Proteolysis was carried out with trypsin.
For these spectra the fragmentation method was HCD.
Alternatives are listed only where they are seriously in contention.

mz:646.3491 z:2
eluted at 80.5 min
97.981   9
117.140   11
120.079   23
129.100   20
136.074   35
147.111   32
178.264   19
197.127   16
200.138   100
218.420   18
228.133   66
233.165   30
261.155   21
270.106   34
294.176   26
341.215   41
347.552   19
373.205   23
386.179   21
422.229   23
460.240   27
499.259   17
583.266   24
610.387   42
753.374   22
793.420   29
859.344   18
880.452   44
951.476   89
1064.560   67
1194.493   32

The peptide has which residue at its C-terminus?
Lysine, i.e. K.

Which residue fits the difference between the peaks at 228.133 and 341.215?
The gap amounts to 113.082; the matching residue is leucine or isoleucine (L/I) at residue mass 113.084.

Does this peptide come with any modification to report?
No modification to report.

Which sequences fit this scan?
  NLIASGYLSPEK, 99%

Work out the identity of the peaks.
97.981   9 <none>
117.140   11 <none>
120.079   23 <none>
129.100   20 <y1-H2O>
136.074   35 <immonium Y>
147.111   32 <y1>
178.264   19 <none>
197.127   16 <none>
200.138   100 <a2>
218.420   18 <none>
228.133   66 <b2>
233.165   30 <none>
261.155   21 <none>
270.106   34 <none>
294.176   26 <none>
341.215   41 <b3>
347.552   19 <none>
373.205   23 <y3>
386.179   21 <none>
422.229   23 <none>
460.240   27 <y4>
499.259   17 <none>
583.266   24 <none>
610.387   42 <none>
753.374   22 <none>
793.420   29 <y7>
859.344   18 <none>
880.452   44 <y8>
951.476   89 <y9>
1064.560   67 <y10>
1194.493   32 <none>

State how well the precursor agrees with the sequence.
The m/z calculates to 646.3483, so the error is +1.3 ppm.

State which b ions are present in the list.
b2 and b3.